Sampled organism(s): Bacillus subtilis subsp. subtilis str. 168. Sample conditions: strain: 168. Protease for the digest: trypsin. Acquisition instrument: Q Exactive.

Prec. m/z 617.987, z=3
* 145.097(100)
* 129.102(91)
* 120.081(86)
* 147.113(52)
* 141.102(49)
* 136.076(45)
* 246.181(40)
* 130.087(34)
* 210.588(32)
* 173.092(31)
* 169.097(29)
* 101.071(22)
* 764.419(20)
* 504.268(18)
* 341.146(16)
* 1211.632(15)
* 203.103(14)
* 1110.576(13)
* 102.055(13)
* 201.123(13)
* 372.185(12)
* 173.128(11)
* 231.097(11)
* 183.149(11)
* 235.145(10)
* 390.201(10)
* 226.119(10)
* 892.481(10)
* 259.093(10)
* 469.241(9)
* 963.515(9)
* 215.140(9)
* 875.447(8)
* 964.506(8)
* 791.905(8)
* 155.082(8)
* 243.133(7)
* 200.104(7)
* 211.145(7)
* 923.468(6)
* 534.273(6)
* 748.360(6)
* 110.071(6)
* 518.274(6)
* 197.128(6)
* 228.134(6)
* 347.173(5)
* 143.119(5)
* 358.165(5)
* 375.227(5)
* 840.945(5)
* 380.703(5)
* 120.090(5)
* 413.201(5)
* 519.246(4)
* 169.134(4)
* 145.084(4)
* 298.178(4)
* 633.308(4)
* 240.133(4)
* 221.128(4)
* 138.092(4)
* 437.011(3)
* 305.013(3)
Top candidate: TAPAGDKTFAQFLEEVK
Assignment confidence: secure, 99%
PTMs: none; Formula: C84H130N20O27; Theoretical neutral mass: 1850.9414 Da; Bond coverage: 11 of 16; Protein: Surfactin synthase subunit 2 (srfAB, Q04747); Order not shown by the fragments: T1-A2, A4-K7, F12-L13
Peak labels: 101.071 = imm Q, 102.055 = imm E, 120.081 = imm F, 129.102 = y1-H2O, 130.087 = y1-NH3, 141.102 = int. AP-CO, 145.097 = a2, 147.113 = y1, 155.082 = b2-H2O, 169.097 = int. AP, 173.092 = b2, 200.104 = int. AQ, 215.140 = int. LE-CO, 226.119 = int. PAG, 231.097 = int. EE-CO, 240.133 = int. APA, 243.133 = int. LE, 246.181 = y2, 259.093 = int. EE, 341.146 = int. PAGD, 347.173 = int. FAQ, 372.185 = int. AGDK, 375.227 = y3, 390.201 = int. FLE, 469.241 = int. PAGDK, 504.268 = y4, 519.246 = int. FLEE, 764.419 = y6, 791.905 = y14^2+, 875.447 = y7-NH3, 892.481 = y7, 963.515 = y8, 1110.576 = y9, 1211.632 = y10